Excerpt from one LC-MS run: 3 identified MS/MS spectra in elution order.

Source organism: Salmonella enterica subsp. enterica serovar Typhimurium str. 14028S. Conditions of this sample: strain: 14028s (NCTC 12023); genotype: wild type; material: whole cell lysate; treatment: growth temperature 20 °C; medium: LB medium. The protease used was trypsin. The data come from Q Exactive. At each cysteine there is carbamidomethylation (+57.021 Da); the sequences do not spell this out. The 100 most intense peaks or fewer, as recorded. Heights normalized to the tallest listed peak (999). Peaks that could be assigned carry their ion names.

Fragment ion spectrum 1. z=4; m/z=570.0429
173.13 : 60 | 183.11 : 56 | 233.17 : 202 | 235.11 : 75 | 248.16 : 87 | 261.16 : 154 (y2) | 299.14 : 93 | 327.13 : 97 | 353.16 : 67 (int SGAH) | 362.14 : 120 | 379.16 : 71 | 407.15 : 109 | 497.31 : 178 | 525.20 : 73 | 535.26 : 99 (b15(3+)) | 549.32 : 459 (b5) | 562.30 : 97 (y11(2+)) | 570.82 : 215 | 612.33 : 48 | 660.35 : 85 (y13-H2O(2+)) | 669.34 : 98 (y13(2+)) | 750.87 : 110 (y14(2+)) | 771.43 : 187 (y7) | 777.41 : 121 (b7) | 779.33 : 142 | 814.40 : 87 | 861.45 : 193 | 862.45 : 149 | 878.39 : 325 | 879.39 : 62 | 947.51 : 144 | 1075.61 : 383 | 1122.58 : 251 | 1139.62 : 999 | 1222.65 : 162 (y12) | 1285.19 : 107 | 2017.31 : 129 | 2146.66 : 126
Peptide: HIIQGPMYDVSGAHPVNVTNK, probability 0.90

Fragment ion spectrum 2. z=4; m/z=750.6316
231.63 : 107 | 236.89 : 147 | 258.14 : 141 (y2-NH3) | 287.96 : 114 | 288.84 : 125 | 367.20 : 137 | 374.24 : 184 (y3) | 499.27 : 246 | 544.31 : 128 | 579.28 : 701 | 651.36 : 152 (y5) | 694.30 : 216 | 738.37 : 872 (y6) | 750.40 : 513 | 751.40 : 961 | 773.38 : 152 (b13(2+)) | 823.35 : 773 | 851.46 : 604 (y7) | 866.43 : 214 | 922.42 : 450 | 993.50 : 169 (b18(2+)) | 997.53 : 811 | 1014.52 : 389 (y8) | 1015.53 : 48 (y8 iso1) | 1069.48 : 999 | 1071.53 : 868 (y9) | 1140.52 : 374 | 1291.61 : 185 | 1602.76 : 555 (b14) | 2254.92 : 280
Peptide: MKEDKNINLMEQAGLNVGYLSYNVQK, probability 0.90
Likely co-fragmented peptide: EAGPVKGGSTIIAFVEDPDGYK/3 at m/z 750.72, with y3 367.20, y6 694.30, y7 823.35, y8 922.42, b11 997.53, y9 1069.48, y10 1140.52

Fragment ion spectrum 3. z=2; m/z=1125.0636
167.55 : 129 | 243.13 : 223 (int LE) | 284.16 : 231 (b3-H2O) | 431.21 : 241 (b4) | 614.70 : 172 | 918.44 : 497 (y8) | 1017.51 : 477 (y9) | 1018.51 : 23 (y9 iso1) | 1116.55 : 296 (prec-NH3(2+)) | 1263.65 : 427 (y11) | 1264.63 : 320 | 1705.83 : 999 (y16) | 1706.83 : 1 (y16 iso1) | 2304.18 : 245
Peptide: STLELGGNDVFVVLDDADLEK, probability 0.90